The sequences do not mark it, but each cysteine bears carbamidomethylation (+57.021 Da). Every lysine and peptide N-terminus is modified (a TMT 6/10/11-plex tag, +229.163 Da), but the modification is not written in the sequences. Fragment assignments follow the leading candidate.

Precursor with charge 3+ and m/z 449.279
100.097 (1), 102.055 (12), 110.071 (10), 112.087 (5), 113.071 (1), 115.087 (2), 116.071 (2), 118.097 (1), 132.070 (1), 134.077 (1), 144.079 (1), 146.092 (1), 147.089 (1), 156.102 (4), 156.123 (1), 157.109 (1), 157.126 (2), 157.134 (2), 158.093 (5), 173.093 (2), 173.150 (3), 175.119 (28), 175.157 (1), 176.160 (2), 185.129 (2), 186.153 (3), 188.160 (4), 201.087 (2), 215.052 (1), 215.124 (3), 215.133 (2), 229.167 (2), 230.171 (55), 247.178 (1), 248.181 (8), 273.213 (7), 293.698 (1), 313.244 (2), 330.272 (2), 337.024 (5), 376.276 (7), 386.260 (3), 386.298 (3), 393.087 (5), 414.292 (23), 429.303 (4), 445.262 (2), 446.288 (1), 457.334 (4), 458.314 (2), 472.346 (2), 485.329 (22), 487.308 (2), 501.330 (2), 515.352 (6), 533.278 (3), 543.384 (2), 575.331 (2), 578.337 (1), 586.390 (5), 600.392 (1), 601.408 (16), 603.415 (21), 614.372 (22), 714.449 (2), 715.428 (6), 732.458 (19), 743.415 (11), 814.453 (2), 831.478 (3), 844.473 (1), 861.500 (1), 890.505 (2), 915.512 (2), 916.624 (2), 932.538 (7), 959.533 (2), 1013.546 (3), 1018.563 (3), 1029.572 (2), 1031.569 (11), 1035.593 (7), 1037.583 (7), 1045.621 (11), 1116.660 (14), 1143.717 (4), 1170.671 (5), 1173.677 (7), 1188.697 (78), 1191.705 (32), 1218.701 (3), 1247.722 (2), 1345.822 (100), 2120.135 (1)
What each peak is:
  175.119 y1
  603.415 y3
  732.458 y4
  861.500 y5
  932.538 y6
  1045.621 y7
  414.292 b2
  485.329 b3
  614.372 b4
  743.415 b5
  814.453 b6
  157.109 y1-H2O
  158.093 y1-NH3
  515.352 y2-NH3
  586.390 y3-NH3
  293.698 y3-NH3^2+
  714.449 y4-H2O
  715.428 y4-NH3
  844.473 y5-NH3
  915.512 y6-NH3
  273.213 a1
  386.298 a2
  457.334 a3
  1345.822 precursor
  102.055 imm. E
  112.087 imm. R-NH3
  230.171 tag ion
Shortlist: {"ALAEEAKR": "99%"}
PTMs: only the fixed ones; Chemical formula: C53[13C]8H106N14[15N]2O17; Theoretical neutral mass: 1344.8131 Da; Share of listed intensity explained: 54%; Bonds covered: 7 of 7; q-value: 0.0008; Measured neutral mass: 1344.815 Da; Order taken from the database: none

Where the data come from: Sampled organism(s): Homo sapiens. Conditions of this sample: strain: iPSC line with NKX2-1 GFP and SFTPC tdTomato reporters; material: iPSC-derived alveolar epithelial type 2 cells; genotype: doxycycline-inducible KRAS G12D in AAVS1; extract: whole proteome; tmt mix: doxycycline vs vehicle. Digestion of the proteins employed trypsin. Spectrometer: Q Exactive HF-X. These are deconvoluted peaks, so an ion of higher charge, the precursor included, can appear at its 1+ m/z.